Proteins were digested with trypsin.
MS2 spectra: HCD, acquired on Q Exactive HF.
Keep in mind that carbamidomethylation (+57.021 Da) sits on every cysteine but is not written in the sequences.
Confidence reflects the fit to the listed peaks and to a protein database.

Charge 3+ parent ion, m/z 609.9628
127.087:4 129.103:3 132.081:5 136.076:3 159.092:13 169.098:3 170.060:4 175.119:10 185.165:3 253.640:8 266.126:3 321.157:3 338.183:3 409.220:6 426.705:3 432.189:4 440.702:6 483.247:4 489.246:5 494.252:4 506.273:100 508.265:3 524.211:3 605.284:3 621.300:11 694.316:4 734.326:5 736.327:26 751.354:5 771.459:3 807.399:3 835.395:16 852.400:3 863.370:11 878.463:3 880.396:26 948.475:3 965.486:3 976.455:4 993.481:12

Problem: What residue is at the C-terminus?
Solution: Residue: arginine (R).

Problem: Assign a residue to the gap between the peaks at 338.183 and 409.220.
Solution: gap=71.037; residue=alanine (A); residue mass=71.037

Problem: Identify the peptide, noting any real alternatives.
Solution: WGLHQEEIVDDPAYR
Confidence: 0.99

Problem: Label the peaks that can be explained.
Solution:
y(1)	175.119
y(2)	338.183
y(3)	409.220
y(4)	506.273
y(4)(2+)	253.640
y(5)	621.300
y(6)	736.327
y(7)	835.395
y(8)	948.475
b(4)	494.252
b(6)	751.354
b(7)	880.396
b(7)(2+)	440.702
b(8)	993.481
y(2)-17	321.157
y(4)-17	489.246
b(5)-17	605.284
b(6)-17	734.326
b(7)-17	863.370
b(7)-17(2+)	432.189
b(8)-17	976.455
a(7)	852.400
a(8)	965.486
internal-PA	169.098
internal-HQ	266.126
internal-HQEE	524.211
Y immonium	136.076
W immonium	159.092

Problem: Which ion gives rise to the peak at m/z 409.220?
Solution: The peak at m/z 409.220 is assigned to y(3), which represents the last 3 residues (AYR), charge 1+.

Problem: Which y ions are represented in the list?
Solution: y1, y2, y3, y4, y5, y6, y7 and y8.

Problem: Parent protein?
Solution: Haem-binding uptake Tiki superfamily ChaN domain-containing protein (NITINOP_0884, A0A0S4KN31), residues 197 to 211.